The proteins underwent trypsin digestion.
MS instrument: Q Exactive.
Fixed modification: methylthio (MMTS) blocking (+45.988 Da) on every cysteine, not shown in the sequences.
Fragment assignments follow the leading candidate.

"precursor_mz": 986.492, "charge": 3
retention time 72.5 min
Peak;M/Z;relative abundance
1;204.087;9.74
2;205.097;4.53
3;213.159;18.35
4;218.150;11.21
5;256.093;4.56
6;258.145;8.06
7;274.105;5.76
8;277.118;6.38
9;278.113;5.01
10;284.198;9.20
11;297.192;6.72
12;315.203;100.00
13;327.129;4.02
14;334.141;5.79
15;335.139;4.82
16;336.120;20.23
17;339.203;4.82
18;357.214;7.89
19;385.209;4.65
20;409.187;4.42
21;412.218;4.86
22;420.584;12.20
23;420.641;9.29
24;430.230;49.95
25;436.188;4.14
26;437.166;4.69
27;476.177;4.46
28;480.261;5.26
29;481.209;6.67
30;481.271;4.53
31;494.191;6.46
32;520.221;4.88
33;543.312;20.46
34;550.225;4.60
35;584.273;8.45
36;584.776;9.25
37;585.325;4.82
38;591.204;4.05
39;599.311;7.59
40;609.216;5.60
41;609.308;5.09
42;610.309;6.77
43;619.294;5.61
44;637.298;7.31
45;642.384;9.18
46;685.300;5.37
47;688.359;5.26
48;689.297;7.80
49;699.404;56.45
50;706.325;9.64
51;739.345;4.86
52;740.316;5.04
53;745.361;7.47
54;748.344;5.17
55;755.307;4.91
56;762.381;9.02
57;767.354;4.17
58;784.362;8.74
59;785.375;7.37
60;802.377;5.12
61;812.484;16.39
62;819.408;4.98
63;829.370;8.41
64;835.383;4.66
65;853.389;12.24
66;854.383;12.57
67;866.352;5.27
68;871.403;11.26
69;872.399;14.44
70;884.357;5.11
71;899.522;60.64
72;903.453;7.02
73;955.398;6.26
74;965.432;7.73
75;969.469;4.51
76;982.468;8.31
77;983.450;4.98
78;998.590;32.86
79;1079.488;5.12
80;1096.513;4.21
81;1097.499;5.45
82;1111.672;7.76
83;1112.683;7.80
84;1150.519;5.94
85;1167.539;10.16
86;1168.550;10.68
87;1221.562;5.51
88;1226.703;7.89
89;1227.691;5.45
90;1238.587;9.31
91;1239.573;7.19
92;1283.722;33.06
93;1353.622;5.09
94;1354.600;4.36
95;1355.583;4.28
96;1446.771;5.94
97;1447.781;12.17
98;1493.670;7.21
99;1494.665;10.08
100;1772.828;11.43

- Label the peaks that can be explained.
  315.203 (y3); 899.522 (y9); 699.404 (y7); 430.230 (y4); 1283.722 (y13); 998.590 (y10); 543.312 (y5); 336.120 (internal YGD); 213.159 (b2); 812.484 (y8); 218.150 (y2); 1168.550 (b12 isotope); 1167.539 (b12); 1494.665 (b16-NH3); 1238.587 (b13); 284.198 (b3); 642.384 (y6); 762.381 (b8); 982.468 (b10); 258.145 (internal SLG); 357.214 (internal VSLG); 1226.703 (y12); 1112.683 (y11 isotope); 1111.672 (y11); 965.432 (b10-NH3); 599.311 (b7); 745.361 (b8-NH3); 1493.670 (b16-H2O); 297.192 (y3-H2O); 1150.519 (b12-NH3); 1446.771 (y14); 274.105 (internal DGT); 1221.562 (b13-NH3); 1079.488 (b11-NH3); 802.377 (b9-NH3); 1353.622 (b14); 278.113 (internal NY); 819.408 (b9); 412.218 (y4-H2O); 437.166 (internal DGTY); 385.209 (internal GDLV); 256.093 (internal DGT-H2O); 1096.513 (b11)

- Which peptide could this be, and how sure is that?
  * VLAGSGNYGYNAADGTYGDLVSLGVLDPAK	99%

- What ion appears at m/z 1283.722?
  m/z 1283.722 = y13; the last 13 residues (GDLVSLGVLDPAK), charge 1+.